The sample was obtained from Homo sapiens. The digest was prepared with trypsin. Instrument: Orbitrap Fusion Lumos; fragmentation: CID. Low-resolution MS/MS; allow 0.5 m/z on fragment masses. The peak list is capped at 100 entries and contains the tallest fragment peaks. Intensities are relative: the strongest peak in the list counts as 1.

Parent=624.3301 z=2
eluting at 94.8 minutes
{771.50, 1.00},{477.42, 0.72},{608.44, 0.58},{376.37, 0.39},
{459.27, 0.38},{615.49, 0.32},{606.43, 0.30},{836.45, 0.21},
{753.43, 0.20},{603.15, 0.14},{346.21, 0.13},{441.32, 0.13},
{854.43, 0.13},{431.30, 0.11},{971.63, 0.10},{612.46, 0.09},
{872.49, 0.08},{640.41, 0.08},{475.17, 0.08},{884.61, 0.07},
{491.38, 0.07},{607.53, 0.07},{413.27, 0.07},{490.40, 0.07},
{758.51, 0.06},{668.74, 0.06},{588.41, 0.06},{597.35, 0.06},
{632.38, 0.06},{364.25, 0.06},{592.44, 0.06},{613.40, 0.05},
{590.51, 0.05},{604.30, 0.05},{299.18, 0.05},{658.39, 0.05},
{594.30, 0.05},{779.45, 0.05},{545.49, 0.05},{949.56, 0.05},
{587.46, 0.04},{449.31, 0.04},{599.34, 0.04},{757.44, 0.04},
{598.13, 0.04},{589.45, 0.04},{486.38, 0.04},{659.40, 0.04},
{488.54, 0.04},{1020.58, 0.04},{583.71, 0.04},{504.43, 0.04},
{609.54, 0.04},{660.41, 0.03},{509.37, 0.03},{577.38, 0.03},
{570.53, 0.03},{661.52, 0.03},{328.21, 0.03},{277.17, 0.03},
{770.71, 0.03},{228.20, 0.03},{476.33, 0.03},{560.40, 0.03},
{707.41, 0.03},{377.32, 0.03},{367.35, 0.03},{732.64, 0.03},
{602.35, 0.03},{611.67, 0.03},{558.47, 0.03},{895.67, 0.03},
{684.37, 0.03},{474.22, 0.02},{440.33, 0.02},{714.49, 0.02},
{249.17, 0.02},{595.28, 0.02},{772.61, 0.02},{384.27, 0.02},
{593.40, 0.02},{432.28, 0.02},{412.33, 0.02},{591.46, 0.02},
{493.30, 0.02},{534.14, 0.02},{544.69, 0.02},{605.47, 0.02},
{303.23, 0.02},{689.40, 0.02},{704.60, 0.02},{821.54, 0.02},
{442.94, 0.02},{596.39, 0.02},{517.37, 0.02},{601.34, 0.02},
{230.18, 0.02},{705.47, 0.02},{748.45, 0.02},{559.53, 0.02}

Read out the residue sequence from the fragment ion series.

The precursor is at m/z 624.3301, its charge is 2+, and its neutral mass is 1246.646 Da.

y series, reading in from the C-terminus, initial value water plus a proton (19.018):
y1 376.37: +357.35 = K(+229.16)
y2 477.42: +101.05 = T
y3 608.44: +131.02 = M
y4 771.50: +163.06 = Y
y5 884.61: +113.11 = L/I
y6 971.63: +87.02 = S
Whole peptide (MH+) minus the last y ion: 276.02 = maybe E + F, or E + M(+15.99), or L/I + Y; order not shown

Take a proton (1.007) as the start and read the b series from the N-terminus:
b2 277.17: +276.16 = maybe E + F, or E + M(+15.99), or L/I + Y; order not shown
b3 364.25: +87.08 = S
b5 640.41: +276.16 = maybe E + F, or E + M(+15.99), or L/I + Y; order not shown
b7 872.49: +232.08 = maybe M + T; order not shown
Last b ion to whole peptide (MH+, less water): 357.15 = K(+229.16)

So far the sequence reads <276.16>SLYMTK(tmt), with masses in place of the unread parts. Read L as L or I.

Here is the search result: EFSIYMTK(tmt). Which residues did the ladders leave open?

The gap of 276.16 is EF, calculated 276.111.
Total: 1246.647 Da calculated, 1246.646 Da from the precursor.

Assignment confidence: confident
Ion assignments: 376.37: y1 | 477.42: y2 | 608.44: y3 | 771.50: y4 | 884.61: y5 | 971.63: y6 | 277.17: b2 | 364.25: b3 | 640.41: b5 | 872.49: b7 | 346.21: b3-H2O | 459.27: b4-H2O | 753.43: b6-H2O | 854.43: b7-H2O | 249.17: a2 | 612.46: a5 | 615.49: p-H2O^2 | 377.32: y1 13C | 609.54: y3 13C | 772.61: y4 13C